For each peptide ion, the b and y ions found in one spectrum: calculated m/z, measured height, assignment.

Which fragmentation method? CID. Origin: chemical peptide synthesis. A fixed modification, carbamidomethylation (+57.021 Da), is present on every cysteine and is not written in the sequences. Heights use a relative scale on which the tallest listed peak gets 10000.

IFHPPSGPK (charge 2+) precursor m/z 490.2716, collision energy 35
[147.113]=119 y1
[243.140]=96 y5^2
[244.166]=95 y2
[248.139]=20 b4^2
[261.160]=654 b2
[291.666]=376 y6^2
[301.187]=87 y3
[360.195]=10000 y7^2
[368.692]=12 b7^2
[388.219]=49 y4
[398.219]=6426 b3
[433.730]=1129 y8^2
[485.272]=211 y5
[495.271]=9 b4
[582.325]=8486 y6
[592.324]=19 b5
[679.356]=49 b6
[719.383]=3179 y7
[736.378]=106 b7
[833.430]=182 b8
[866.452]=48 y8

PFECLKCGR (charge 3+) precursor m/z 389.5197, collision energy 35
[175.119]=215 y1
[196.589]=74 y3^2
[232.140]=224 y2
[245.128]=384 b2
[260.637]=187 y4^2
[317.179]=116 y5^2
[374.171]=323 b3
[392.171]=143 y3
[397.194]=765 y6^2
[461.715]=2189 y7^2
[468.209]=78 b7^2
[496.720]=108 b8^2
[520.266]=791 y4
[534.202]=406 b4
[535.250]=10000 y8^2
[633.350]=222 y5
[647.286]=157 b5
[775.381]=25 b6
[793.381]=162 y6
[922.423]=5 y7
[935.411]=1 b7

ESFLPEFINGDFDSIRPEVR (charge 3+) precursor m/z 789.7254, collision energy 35
[274.187]=62 y2
[364.150]=291 b3
[385.238]=3 y6^2
[403.230]=6 y3
[428.754]=53 y7^2
[477.234]=313 b4
[486.267]=27 y8^2
[500.283]=19 y4
[559.801]=101 y9^2
[574.287]=26 b5
[617.315]=43 y10^2
[645.826]=190 y11^2
[656.384]=24 y5
[702.847]=815 y12^2
[703.330]=815 b6
[759.389]=629 y13^2
[769.468]=47 y6
[832.923]=403 y14^2
[850.398]=56 b7
[856.500]=29 y7
[897.444]=226 y15^2
[934.447]=20 b16^2
[945.971]=10000 y16^2
[963.482]=54 b8
[971.527]=22 y8
[1002.513]=448 y17^2
[1047.494]=67 b18^2
[1076.047]=298 y18^2
[1077.525]=156 b9
[1097.029]=16 b19^2
[1118.595]=26 y9
[1119.563]=68 y19^2
[1134.547]=15 b10
[1249.573]=8 b11
[1290.644]=2 y11
[1404.687]=2 y12
[1511.669]=4 b13
[1711.785]=2 b15
[1867.886]=1 b16